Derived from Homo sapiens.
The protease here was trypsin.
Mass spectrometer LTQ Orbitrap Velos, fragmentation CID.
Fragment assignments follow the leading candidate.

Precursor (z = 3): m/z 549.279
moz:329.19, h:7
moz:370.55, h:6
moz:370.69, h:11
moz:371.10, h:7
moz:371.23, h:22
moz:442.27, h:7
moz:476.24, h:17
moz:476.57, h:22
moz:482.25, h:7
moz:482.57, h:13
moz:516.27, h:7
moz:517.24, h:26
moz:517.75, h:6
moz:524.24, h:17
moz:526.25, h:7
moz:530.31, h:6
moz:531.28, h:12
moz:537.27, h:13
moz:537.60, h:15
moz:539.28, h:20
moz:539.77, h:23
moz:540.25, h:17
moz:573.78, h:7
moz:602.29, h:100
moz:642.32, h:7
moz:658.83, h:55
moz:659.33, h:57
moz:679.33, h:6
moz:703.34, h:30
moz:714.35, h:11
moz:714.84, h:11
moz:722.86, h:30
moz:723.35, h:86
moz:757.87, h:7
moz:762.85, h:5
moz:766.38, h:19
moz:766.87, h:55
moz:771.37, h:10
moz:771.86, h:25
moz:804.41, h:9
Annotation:
y5: 703.34
y6: 804.41
y8(2+): 524.24
y9(2+): 573.78
y10(2+): 602.29
y11(2+): 658.83
y12(2+): 722.86
y13(2+): 766.38
b3: 329.19
b4: 442.27
y12-NH3(2+): 714.35
y13-NH3(2+): 757.87
b5-NH3: 482.25
y11(2+)+i: 659.33
y12(2+)+i: 723.35
Candidate peptides:
#1 LSQIGVENTEENRR isolated at M+1, 0.50
#2 LSQ[+0.9840]IGVENTEENRR, 0.40
Either deamidation, or the instrument picked a heavier isotope.
Source protein: Fructose-bisphosphate aldolase C (ALDOC, P09972)
Taxon: Homo sapiens
Neutral mass: 1644.815 Da (M+1 peak)